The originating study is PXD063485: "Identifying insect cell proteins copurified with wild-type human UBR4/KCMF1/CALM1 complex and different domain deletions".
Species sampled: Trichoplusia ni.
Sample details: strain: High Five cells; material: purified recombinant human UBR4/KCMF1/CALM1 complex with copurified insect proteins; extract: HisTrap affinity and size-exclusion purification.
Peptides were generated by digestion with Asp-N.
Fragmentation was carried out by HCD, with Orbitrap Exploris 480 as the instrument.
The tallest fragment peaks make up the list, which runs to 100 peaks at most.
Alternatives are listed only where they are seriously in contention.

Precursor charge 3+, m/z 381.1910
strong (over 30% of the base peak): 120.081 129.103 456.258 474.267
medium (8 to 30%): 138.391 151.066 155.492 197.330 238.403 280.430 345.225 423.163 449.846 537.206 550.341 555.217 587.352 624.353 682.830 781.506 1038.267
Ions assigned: 345.225 [y3], 474.267 [y4], 587.352 [y5], 555.217 [b5], 456.258 [y4-H2O], 423.163 [b4-H2O], 537.206 [b5-H2O]
Peptide candidates:
1. DSHTNLERVA - fairly confident, 90%
Chemical formula: C46H76N16O18
Matched intensity: 49%
Protein: Abl interactor 2 (LOC113500553, A0A7E5W970)
Protein positions: 21-30